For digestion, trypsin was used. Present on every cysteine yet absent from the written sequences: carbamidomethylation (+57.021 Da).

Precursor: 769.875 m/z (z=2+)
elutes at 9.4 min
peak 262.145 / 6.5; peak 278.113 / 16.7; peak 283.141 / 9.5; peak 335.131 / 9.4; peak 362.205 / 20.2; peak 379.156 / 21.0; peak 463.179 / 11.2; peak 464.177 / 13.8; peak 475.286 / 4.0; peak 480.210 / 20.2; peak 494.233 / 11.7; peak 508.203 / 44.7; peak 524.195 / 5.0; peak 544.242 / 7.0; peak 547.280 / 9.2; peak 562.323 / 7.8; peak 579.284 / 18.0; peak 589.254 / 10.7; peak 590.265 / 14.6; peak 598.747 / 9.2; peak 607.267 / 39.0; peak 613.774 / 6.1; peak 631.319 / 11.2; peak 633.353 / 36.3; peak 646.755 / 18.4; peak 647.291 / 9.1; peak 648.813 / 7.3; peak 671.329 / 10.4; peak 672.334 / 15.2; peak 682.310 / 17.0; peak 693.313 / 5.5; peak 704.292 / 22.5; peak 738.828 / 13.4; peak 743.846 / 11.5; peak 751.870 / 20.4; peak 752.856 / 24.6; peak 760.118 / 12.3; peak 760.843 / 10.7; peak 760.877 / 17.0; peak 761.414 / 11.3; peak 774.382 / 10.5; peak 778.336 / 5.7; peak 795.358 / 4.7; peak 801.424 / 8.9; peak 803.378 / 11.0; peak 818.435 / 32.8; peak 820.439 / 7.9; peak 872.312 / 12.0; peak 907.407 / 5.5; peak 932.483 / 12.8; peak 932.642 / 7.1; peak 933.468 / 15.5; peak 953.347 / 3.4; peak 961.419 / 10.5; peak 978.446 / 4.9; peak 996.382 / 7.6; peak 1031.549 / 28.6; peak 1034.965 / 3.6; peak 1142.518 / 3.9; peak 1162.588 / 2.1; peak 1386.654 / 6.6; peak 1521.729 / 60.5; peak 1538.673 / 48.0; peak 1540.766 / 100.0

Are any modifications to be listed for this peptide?
No modifications to list.

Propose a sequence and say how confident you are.
1. YNTEVNGQASITNK, 0.99

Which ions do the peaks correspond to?
278.11 = b2+, 362.21 = y3+, 379.16 = b3+, 475.29 = y4+, 480.21 = a4+, 508.20 = b4+, 562.32 = y5+, 579.28 = a5+, 589.25 = b5-H2O+, 607.27 = b5+, 631.32 = y12++, 633.35 = y6+, 704.29 = b6-NH3+, 760.88 = p-H2O++, 761.41 = y7+, 778.34 = b7+, 801.42 = y8-NH3+, 818.44 = y8+, 932.48 = y9+, 1031.55 = y10+

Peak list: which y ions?
y3, y4, y5, y6, y7, y8, y9, y10 and y12.

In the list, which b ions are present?
b2, b3, b4, b5 and b7.

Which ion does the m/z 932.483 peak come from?
The peak at m/z 932.483 is assigned to y9+, which represents the last 9 residues (NGQASITNK), charge 1+.

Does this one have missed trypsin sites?
The peptide contains none.